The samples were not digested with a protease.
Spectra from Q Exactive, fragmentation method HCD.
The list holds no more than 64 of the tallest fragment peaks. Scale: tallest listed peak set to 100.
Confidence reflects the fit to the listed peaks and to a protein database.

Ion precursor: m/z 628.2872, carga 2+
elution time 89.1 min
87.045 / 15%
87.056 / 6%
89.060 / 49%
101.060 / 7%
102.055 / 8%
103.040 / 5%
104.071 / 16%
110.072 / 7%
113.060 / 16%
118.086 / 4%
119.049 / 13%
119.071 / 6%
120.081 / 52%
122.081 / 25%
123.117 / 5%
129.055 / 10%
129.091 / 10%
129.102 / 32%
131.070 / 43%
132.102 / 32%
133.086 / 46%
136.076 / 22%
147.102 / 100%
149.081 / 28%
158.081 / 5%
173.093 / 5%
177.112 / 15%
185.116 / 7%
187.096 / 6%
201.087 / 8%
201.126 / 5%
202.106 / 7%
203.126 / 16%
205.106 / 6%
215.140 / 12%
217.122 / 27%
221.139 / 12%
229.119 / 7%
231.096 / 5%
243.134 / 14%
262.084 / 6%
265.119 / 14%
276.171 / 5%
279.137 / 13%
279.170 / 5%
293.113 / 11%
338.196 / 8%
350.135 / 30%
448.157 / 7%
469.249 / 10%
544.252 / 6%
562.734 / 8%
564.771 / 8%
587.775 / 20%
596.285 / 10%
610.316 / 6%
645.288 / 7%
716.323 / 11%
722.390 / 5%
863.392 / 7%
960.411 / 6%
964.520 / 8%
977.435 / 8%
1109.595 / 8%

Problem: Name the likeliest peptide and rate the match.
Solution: [-17.0265]-QEFKEAFNM[+15.9949]I
Estimated probability: 99%

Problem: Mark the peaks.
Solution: [(87.056, "N immonium"), (102.055, "E immonium"), (120.081, "F immonium"), (132.102, "y1"), (215.140, "y2-CH4SO"), (279.137, "y2"), (562.734, "b9^2+"), (596.285, "p-CH4SO^2+"), (645.288, "b5"), (716.323, "b6"), (863.392, "b7"), (960.411, "b8-NH3"), (977.435, "b8")]

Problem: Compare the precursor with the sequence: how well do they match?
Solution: Expected m/z 628.2868; deviation +0.6 ppm.

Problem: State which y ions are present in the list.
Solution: y1 and y2.

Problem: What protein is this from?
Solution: Myosin regulatory light polypeptide 9 (MYL9, P24844), residues 32 to 41; the same sequence is also encoded elsewhere (other genes: 2).